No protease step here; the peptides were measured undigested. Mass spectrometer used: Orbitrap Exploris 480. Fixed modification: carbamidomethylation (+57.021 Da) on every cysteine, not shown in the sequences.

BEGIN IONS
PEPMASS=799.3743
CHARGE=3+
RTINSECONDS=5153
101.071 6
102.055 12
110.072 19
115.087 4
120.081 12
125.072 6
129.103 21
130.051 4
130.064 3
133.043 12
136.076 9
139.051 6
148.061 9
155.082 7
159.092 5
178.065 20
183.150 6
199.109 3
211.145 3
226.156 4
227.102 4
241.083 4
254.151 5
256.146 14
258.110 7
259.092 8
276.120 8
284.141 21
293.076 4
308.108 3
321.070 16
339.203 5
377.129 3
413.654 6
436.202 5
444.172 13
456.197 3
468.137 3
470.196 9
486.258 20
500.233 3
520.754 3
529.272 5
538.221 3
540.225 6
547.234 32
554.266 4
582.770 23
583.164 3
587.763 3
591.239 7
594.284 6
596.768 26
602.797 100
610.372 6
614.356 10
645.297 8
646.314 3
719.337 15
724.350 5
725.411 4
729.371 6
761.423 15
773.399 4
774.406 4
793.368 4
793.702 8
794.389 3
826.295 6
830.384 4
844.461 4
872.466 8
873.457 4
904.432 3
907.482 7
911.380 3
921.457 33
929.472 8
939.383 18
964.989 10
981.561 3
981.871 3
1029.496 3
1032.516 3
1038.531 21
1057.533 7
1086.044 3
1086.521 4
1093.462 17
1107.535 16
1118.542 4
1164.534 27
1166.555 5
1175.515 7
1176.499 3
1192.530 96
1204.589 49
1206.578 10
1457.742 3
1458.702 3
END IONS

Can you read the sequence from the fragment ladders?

The precursor ion (m/z 799.3743, charge 3+) has a neutral mass of 2395.101 Da.

y ladder, read from the C-terminal end, beginning with water plus a proton (19.018):
y1 148.061: +129.043 = E
y2 276.120: +128.059 = Q
y4 486.258: +210.138 = a gap that may be L/I + P (this step gives no order)
y5 614.356: +128.098 = K
y6 761.423: +147.067 = F
y7 921.457: +160.034 = C(+57.02)
y8 1107.535: +186.078 = W
y9 1204.589: +97.054 = P
y(n) 1457.742: +253.153 = a gap that may be P + R (this step gives no order)
Spacing between the final y ion and MH+: 938.37 = a gap, left open

Beginning at a proton (1.007), read the b ions from the N-terminus:
b2 321.070: +320.063 = tentatively C(+57.02) + C(+57.02)
b3 468.137: +147.067 = F
b4 583.164: +115.027 = D
b6 826.295: +243.131 = a gap that may be D + K, or R + S (this step gives no order)
b7 939.383: +113.088 = L/I
b9 1093.462: +154.079 = a gap that may be G + P (this step gives no order)
b10 1192.530: +99.068 = V

What the steps support is [320.063]FD[243.131]L[154.079]VPWCFK[210.138]QE; they leave the rest open. L is written for L/I.

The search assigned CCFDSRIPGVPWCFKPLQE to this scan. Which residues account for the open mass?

320.063 = C[Carbamidomethyl]C[Carbamidomethyl] (calculated 320.061)
243.131 = SR (calculated 243.133)
154.079 = PG (calculated 154.074)
210.138 = PL (calculated 210.137)
The whole peptide comes to 2395.091 Da, against 2395.101 measured.

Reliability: near certain
Identified fragments:
y1: 148.061
y2: 276.120
y4: 486.258
y5: 614.356
y6: 761.423
y7: 921.457
y8: 1107.535
y8 2+: 554.266
y9: 1204.589
y9 2+: 602.797
y12: 1457.742
y12 2+: 729.371
y15 2+: 907.482
y16 2+: 964.989
y17 2+: 1038.531
y18 2+: 1118.542
b2: 321.070
b3: 468.137
b4: 583.164
b6: 826.295
b6 2+: 413.654
b7: 939.383
b7 2+: 470.196
b9: 1093.462
b9 2+: 547.234
b10: 1192.530
b10 2+: 596.768
b11 2+: 645.297
y1-H2O: 130.051
y2-H2O: 258.110
y2-NH3: 259.092
y7-NH3: 904.432
y9-NH3 2+: 594.284
b9-H2O 2+: 538.221
b10-NH3: 1175.515
b10-H2O 2+: 587.763
a1: 133.043
a2: 293.076
a10: 1164.534
parent-H2O 3+: 793.368
parent-NH3 3+: 793.702
int PG: 155.082
int IP-CO: 183.150
int IP: 211.145
int KP: 226.156
int PGV: 254.151
int PW-CO: 256.146
int PW: 284.141
int CF: 308.108
int PLQ: 339.203
int CFK: 436.202
int PWC: 444.172
int PWCF: 591.239
int PWCFK: 719.337
immonium Q: 101.071
immonium E: 102.055
immonium F: 120.081
immonium W: 159.092